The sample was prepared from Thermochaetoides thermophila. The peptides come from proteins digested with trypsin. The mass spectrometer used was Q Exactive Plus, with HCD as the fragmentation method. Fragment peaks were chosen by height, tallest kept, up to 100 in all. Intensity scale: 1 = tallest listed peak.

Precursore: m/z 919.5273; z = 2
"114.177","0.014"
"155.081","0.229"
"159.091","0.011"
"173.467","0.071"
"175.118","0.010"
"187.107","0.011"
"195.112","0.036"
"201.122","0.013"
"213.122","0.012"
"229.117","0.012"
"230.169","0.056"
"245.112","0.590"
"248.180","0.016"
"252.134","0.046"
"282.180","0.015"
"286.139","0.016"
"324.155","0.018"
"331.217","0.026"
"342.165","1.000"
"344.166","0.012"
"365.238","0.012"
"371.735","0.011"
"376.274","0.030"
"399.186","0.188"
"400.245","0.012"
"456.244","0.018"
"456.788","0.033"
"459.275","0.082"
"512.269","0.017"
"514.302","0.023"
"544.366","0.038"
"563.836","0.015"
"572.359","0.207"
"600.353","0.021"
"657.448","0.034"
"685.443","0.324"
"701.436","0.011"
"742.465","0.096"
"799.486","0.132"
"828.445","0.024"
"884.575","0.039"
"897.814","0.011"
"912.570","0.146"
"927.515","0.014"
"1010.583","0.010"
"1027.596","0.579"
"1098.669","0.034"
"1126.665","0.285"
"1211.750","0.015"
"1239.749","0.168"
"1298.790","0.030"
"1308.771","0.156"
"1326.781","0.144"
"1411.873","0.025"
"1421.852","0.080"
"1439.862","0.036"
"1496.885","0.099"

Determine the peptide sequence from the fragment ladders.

For precursor m/z 919.5273 and charge 2+: neutral mass 1837.040 Da.

Start at 19.018 (water plus a proton) and follow the y series from the C-terminus:
y2 245.112: +226.094 = maybe E + P; order not shown
y3 342.165: +97.053 = P
y4 399.186: +57.021 = G
y5 512.269: +113.083 = L/I
Spacing between the final y ion and MH+: 1325.78 = a gap (residues unknown)

Beginning at a proton (1.007), read the b ions from the N-terminus:
b1 331.217: +330.210 = T with the terminal +229.16
b2 459.275: +128.058 = Q
b3 572.359: +113.084 = L/I
b4 685.443: +113.084 = L/I
b5 742.465: +57.022 = G
b6 799.486: +57.021 = G
b7 912.570: +113.084 = L/I
b8 1027.596: +115.026 = D
b9 1126.665: +99.069 = V
b10 1239.749: +113.084 = L/I
b11 1326.781: +87.032 = S
b12 1439.862: +113.081 = L/I
b13 1496.885: +57.023 = G
From the last b ion to the whole peptide (MH+ - H2O): 323.15 = maybe H + W; order not shown

Putting the steps together: (tmt)-TQLLGGLDVLSLGP<gap 226.094>. This is not a full sequence. I and L are not distinguished.

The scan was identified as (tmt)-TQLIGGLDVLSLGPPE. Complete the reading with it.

226.094: PE, 226.095 by calculation
The whole peptide comes to 1837.040 Da, against 1837.040 measured.

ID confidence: near certain, 99%
Peaks accounted for:
  342.17 y3
  245.11 y2
  1027.60 b8
  685.44 b4
  1126.67 b9
  155.08 int(GP)
  572.36 b3
  399.19 y4
  1239.75 b10
  1308.77 b11-H2O
  912.57 b7
  1326.78 b11
  799.49 b6
  1496.89 b13
  742.47 b5
  459.28 b2
  1421.85 b12-H2O
  230.17 tag ion
  252.13 int(GPP)
  884.58 a7
  544.37 a3
  195.11 int(PP)
  1439.86 b12
  657.45 a4
  1098.67 a9
  1298.79 a11
  331.22 b1
  1411.87 a12
  324.16 y3-H2O
  512.27 y5
  286.14 int(GLD)
  1211.75 a10
  201.12 int(LS)
  229.12 int(LD)